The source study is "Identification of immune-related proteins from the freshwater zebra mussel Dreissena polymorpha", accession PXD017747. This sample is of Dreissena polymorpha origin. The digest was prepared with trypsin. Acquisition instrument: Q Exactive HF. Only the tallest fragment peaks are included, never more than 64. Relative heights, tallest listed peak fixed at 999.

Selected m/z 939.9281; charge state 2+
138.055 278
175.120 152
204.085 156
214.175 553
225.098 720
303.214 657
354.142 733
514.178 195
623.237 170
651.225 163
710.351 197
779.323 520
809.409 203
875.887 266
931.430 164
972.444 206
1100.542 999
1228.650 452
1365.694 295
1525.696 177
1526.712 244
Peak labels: y2 (303.214), y5 (710.351), y6 (809.409), y8 (1100.542), y9 (1228.650), y10 (1365.694), y11 (1525.696), b2 (225.098), b3 (354.142), b4 (514.178), b5 (651.225), b6 (779.323), a5 (623.237), p-NH3++ (931.430), y11 M+1 (1526.712)
Candidate: SHEC(+57.02)HKYQVYEDRK
Certainty: almost certain
Could also be: -
Elemental formula: C80H119N25O26S; Precursor error: -3.3 ppm; Cleavages seen: 8 of 13; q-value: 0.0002; From protein: Platelet-derived growth factor (PDGF) family profile domain-containing protein (DPMN_116218, A0A9D4QTC7); Species: Dreissena polymorpha; Observed mass: 1877.842 Da